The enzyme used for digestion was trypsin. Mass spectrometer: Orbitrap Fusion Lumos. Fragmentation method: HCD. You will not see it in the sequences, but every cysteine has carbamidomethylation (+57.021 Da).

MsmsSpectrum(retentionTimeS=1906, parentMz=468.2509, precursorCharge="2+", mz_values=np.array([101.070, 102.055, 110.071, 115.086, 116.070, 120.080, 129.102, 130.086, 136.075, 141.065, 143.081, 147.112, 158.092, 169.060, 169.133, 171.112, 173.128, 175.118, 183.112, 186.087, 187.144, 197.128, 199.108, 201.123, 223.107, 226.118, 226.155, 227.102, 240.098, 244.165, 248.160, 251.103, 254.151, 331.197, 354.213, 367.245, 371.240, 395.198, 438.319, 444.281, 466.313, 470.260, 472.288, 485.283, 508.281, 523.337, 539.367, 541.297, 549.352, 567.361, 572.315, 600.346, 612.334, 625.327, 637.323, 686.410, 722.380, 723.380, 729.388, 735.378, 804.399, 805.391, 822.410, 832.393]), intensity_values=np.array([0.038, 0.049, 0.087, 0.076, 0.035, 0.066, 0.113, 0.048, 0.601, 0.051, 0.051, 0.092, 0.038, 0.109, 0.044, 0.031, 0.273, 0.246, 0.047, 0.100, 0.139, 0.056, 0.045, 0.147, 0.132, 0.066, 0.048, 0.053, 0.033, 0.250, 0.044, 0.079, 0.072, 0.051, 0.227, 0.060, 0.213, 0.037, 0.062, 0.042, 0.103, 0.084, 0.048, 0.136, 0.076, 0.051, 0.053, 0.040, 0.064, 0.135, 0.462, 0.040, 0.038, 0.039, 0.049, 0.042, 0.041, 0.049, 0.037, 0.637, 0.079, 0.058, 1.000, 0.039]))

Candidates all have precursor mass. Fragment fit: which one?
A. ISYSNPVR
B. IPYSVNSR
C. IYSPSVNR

A, ISYSNPVR. How many b and y ions does each candidate match? 7 for A, 2 for B and 3 for C.

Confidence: confident, 99%
Fragment matches: 136.08 [imm(Y)]; 158.09 [y1-NH3]; 169.13 [int PV-CO]; 173.13 [a2]; 175.12 [y1]; 183.11 [b2-H2O]; 197.13 [int PV]; 201.12 [b2]; 223.11 [int SY-CO]; 251.10 [int SY]; 354.21 [y3-NH3]; 371.24 [y3]; 485.28 [y4]; 572.32 [y5]; 735.38 [y6]; 804.40 [y7-H2O]; 805.39 [y7-NH3]; 822.41 [y7]